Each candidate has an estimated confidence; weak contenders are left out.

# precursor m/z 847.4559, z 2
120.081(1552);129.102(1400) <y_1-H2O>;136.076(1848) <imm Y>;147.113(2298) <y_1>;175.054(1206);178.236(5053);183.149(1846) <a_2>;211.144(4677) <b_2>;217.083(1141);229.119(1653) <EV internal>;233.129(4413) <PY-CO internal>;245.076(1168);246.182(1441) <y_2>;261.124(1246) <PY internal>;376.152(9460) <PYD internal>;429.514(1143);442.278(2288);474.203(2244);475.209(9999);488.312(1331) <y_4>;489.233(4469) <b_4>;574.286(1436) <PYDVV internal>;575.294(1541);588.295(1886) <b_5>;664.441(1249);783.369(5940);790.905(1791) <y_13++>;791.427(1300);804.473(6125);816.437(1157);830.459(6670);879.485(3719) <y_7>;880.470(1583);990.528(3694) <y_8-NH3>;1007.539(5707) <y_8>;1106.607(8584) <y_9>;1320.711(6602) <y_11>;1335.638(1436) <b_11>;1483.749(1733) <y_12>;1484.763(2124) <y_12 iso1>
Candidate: LPYDVVQYEVELVK
Chance of being right: 99%
Chemical formula: C80H124N16O24; Precursor mass error: -0.1 ppm; Matched intensity: 59%; Backbone bonds with an ion: 11 of 13; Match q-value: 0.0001; Taxon: Trichoplusia ni

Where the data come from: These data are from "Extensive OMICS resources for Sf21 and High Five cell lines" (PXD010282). The study covers Spodoptera frugiperda and Trichoplusia ni. The sample: strain: High Five; material: cells; extract: tryptic peptides, high pH reversed-phase prefractionated; method: MaxQuant Andromeda peak list, HCD FTMS. The sample was digested using trypsin. Note that fragments of known charge are reported as if singly charged.